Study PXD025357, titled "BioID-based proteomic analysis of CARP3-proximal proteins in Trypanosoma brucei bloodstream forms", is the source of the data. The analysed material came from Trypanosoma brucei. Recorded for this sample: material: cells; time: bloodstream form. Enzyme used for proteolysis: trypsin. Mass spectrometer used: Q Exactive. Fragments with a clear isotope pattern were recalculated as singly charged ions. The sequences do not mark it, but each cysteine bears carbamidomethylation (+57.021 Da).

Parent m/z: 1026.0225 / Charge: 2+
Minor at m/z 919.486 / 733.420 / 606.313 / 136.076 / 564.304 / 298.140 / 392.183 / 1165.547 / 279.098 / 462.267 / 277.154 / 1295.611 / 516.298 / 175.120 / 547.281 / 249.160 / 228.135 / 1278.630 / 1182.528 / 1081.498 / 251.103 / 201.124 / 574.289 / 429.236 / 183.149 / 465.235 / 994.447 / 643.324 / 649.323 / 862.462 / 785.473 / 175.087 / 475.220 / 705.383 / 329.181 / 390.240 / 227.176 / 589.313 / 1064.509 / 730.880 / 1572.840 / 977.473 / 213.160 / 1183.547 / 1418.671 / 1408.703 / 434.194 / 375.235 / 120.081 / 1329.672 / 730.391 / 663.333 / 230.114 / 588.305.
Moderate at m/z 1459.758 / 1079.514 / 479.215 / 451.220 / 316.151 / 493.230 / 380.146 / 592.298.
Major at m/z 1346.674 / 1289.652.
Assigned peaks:
136.08 → immonium Y
175.12 → y1
201.12 → b2
227.18 → internal IL
249.16 → internal YI-CO
251.10 → internal DY-CO
277.15 → internal YI
279.10 → internal DY
298.14 → b3-H2O
316.15 → b3
375.24 → y3
380.15 → internal TDY
390.24 → internal YIL
392.18 → internal DYI
451.22 → a4
462.27 → y4
479.22 → b4
493.23 → internal TDYI
564.30 → a5
574.29 → b5-H2O
592.30 → b5
705.38 → b6
733.42 → y7
862.46 → y8
919.49 → y9
1079.51 → y10
1289.65 → y12
1346.67 → y13
1459.76 → y14
1572.84 → y15
Top hit: VTDYILGPICGEGTLSTVR
How sure: 99%
PTMs: only the fixed ones; Elemental formula: C89H147N23O30S; Calculated monoisotopic mass: 2050.0405 Da; Error: -4.9 ppm; Explained intensity: 79%; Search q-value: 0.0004; Species: Trypanosoma brucei; Precursor neutral mass: 2050.030 Da